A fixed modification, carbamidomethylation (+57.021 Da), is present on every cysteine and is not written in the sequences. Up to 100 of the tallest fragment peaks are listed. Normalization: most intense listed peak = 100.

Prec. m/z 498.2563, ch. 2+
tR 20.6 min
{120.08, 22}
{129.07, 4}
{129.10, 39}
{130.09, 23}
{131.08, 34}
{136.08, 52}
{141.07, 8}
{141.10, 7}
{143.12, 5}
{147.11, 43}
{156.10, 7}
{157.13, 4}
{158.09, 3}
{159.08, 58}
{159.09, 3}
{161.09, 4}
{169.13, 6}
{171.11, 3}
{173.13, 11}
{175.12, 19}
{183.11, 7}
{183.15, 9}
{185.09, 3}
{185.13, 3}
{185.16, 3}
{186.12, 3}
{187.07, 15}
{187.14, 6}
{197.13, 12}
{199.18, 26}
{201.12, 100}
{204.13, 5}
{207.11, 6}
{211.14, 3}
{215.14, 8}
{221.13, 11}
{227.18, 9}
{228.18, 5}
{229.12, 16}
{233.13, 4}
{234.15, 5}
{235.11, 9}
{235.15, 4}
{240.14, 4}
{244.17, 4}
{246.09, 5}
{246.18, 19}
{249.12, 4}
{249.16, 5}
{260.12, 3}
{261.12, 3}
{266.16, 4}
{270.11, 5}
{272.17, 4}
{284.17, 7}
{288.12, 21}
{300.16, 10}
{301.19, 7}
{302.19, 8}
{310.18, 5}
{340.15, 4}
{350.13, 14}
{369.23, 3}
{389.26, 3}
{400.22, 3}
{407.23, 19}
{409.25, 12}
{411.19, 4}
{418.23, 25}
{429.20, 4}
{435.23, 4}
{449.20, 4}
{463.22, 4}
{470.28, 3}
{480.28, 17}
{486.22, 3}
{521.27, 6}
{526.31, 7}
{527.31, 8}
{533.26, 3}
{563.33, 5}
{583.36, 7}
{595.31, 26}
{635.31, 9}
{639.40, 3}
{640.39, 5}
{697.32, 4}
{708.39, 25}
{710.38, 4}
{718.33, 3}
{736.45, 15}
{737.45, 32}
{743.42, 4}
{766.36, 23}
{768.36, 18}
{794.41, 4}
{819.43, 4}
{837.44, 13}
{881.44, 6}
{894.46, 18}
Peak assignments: y1 147.11, y2 246.18, y3 409.25, y4 480.28, y5 595.31, y6 708.39, y7 837.44, y8 894.46, b2 159.08, b3 288.12, y1-H2O 129.10, y1-NH3 130.09, y7-H2O 819.43, b2-H2O 141.07, b3-H2O 270.11, a2 131.08, a3 260.12, GEI internal 300.16, DAY internal 350.13, EIDA internal 429.20, DAYV internal 449.20, IDAY internal 463.22, immonium Y 136.08
Call: TGEIDAYVK
Est. probability: 65%
Also possible: TGELDAYVK, 30%
The sequence fits with Ile and with Leu.
Precursor neutral mass: 994.498 Da

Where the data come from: Digestion was done with trypsin. Setup: Q Exactive HF, HCD.